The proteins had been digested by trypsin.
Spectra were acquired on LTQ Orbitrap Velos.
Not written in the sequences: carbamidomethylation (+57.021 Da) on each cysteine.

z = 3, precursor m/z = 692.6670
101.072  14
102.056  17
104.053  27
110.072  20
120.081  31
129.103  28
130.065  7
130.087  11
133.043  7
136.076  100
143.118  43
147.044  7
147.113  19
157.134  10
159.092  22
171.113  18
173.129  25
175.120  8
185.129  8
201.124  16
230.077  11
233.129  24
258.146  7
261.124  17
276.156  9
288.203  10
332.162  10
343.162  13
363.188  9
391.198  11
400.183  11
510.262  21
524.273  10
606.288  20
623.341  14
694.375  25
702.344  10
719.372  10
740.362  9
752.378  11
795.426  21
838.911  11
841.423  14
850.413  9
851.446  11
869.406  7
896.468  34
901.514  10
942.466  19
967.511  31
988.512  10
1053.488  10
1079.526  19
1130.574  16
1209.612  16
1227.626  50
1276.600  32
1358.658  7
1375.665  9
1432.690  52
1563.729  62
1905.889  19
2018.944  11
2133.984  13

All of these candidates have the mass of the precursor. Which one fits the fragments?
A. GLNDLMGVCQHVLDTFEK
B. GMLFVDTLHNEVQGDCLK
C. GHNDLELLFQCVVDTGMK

A
The b and y ions that match come to 14 for A, 2 for B and 2 for C.

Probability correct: 99%
Peak identities: 147.113 is y1, 276.156 is y2, 524.273 is y4, 752.378 is y6, 851.446 is y7, 988.512 is y8, 1276.600 is y10, 1375.665 is y11, 1432.690 is y12, 1563.729 is y13, 838.911 is y14++, 1905.889 is y16, 171.113 is b2, 400.183 is b4, 129.103 is y1-H2O, 130.087 is y1-NH3, 258.146 is y2-H2O, 143.118 is a2, 343.162 is int LND, 101.072 is imm. Q, 102.056 is imm. E, 104.053 is imm. M, 110.072 is imm. H, 120.081 is imm. F, 133.043 is imm. C(cam)